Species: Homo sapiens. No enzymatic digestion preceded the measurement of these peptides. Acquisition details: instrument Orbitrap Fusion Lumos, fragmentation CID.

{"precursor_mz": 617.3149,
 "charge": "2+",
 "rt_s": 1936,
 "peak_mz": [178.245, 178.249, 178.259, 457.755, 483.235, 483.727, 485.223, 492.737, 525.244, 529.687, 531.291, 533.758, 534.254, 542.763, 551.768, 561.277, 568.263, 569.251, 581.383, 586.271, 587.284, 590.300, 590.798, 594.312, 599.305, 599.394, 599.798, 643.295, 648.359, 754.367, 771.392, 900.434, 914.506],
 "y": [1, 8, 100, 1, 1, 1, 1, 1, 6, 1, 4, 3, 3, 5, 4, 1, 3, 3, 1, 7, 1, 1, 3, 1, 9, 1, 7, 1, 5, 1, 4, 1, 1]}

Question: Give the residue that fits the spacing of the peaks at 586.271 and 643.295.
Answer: Here the gap is 57.024, a match for glycine (G) with its residue mass of 57.021.

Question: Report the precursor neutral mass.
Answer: Mass (neutral) 1232.615 Da, computed as (m/z − 1.00728) × 2.

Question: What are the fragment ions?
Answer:
b8-NH3(2+) 492.74
b9-H2O(2+) 542.76
b9(2+) 551.77
b4-H2O 568.26
b4-NH3 569.25
b4 586.27
b5 643.30
y6 648.36
b6-NH3 754.37
b6 771.39
b7 900.43

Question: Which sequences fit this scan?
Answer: QRWDGKETTI
Chance of being right: 99%

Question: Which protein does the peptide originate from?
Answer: Myelin P2 protein (PMP2, P02689), residues 96 to 105.

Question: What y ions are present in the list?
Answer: y6.